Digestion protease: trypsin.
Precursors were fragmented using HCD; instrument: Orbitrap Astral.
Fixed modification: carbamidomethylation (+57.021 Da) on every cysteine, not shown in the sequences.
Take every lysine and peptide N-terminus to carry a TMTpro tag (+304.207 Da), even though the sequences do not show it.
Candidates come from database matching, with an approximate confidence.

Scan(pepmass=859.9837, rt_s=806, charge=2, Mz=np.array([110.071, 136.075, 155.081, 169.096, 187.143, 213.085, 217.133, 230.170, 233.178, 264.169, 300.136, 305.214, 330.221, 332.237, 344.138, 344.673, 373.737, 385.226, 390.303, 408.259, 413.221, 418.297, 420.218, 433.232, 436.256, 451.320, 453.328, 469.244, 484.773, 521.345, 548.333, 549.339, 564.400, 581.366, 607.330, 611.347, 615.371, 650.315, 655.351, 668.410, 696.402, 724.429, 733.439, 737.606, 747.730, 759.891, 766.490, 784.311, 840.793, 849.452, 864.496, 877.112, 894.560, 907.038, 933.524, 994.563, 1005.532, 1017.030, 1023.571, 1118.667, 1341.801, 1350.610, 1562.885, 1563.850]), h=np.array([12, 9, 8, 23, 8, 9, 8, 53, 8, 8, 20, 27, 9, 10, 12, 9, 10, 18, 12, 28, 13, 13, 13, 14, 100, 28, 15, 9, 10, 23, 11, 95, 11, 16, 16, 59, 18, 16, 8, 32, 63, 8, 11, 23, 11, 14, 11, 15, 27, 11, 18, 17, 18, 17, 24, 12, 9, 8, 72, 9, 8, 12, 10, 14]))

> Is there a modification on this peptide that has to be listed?
No, none.

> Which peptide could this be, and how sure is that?
1) MLFPAMLCK - 99%

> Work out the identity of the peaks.
169.096 [internal-PA]; 300.136 [internal-PAM]; 305.214 [whole tag]; 408.259 [a1]; 413.221 [internal-PAML]; 436.256 [b1]; 451.320 [y1]; 521.345 [a2]; 549.339 [b2]; 611.347 [y2]; 668.410 [a3]; 696.402 [b3]; 724.429 [y3]; 864.496 [b5]; 1023.571 [y6]

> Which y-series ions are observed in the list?
y1, y2, y3 and y6.

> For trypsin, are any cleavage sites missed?
No missed sites.

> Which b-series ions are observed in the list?
b1, b2, b3 and b5.